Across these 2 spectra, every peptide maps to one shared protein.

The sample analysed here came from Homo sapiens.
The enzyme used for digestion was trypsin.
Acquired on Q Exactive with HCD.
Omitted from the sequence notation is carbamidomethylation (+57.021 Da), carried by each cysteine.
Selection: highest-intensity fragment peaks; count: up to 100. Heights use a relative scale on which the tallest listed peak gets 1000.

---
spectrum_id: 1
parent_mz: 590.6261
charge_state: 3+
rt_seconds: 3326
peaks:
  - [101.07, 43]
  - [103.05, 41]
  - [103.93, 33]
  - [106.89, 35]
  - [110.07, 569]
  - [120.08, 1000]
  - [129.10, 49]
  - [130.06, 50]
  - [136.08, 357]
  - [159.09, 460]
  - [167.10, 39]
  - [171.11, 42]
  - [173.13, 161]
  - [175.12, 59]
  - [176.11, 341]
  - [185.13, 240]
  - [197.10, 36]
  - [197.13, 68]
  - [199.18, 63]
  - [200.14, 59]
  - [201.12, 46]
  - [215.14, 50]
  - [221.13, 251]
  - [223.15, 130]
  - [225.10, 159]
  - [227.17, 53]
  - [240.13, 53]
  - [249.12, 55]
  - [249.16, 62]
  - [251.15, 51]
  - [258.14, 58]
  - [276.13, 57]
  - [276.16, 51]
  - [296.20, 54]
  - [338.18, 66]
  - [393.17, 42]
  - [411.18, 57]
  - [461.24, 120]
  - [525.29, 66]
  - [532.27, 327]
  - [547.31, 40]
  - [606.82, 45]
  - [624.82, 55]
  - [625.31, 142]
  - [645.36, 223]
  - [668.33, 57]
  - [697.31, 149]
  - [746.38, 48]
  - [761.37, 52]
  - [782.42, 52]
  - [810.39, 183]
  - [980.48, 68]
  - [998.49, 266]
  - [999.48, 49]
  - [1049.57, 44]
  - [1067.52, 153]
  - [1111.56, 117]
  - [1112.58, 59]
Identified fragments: 185.13 (y1) | 461.24 (y3) | 532.27 (y4) | 782.42 (y6) | 998.49 (y8) | 624.82 (y10++) | 668.33 (y11++) | 761.37 (y12++) | 249.12 (b2) | 980.48 (y8-H2O) | 221.13 (a2) | 173.13 (LS-CO internal) | 197.10 (SH-CO internal) | 201.12 (LS internal) | 223.15 (HL-CO internal) | 225.10 (SH internal) | 251.15 (HL internal) | 338.18 (SHL internal) | 411.18 (WSH internal) | 110.07 (H immonium) | 120.08 (F immonium) | 159.09 (W immonium)
What it could be:
1. FTWSHLSEHLAFER[+10.0083]: secure, 99%

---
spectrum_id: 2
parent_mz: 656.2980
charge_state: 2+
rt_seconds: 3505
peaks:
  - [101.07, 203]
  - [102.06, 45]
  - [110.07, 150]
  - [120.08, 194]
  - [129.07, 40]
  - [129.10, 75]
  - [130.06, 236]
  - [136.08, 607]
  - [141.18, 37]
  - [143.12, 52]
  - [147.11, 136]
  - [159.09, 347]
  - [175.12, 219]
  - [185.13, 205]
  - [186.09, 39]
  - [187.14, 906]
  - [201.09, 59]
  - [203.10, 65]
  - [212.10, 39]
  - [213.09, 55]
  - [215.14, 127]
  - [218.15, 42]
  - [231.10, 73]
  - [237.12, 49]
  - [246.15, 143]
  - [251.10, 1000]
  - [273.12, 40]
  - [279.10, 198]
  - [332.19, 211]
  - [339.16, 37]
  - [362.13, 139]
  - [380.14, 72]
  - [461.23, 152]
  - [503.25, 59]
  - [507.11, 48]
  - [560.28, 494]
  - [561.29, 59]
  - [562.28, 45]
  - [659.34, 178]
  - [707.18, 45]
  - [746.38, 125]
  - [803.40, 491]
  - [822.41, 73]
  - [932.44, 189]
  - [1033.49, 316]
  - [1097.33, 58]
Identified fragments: 185.13 (y1) | 332.19 (y2) | 461.23 (y3) | 746.38 (y5) | 803.40 (y6) | 932.44 (y7) | 1033.49 (y8) | 279.10 (b2) | 380.14 (b3) | 362.13 (b3-H2O) | 251.10 (a2) | 203.10 (TE-CO internal) | 213.09 (TE-H2O internal) | 231.10 (TE internal) | 102.06 (E immonium) | 120.08 (F immonium) | 136.08 (Y immonium) | 159.09 (W immonium)
What it could be:
1. DYTEGWVEFR[+10.0083]: secure, 99%

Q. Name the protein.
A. Activator of basal transcription 1 (ABT1, Q9ULW3).

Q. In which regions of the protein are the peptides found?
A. DYTEGWVEFR (104-113), FTWSHLSEHLAFER (151-164).

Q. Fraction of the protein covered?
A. A total of 24 of 272 residues (9%).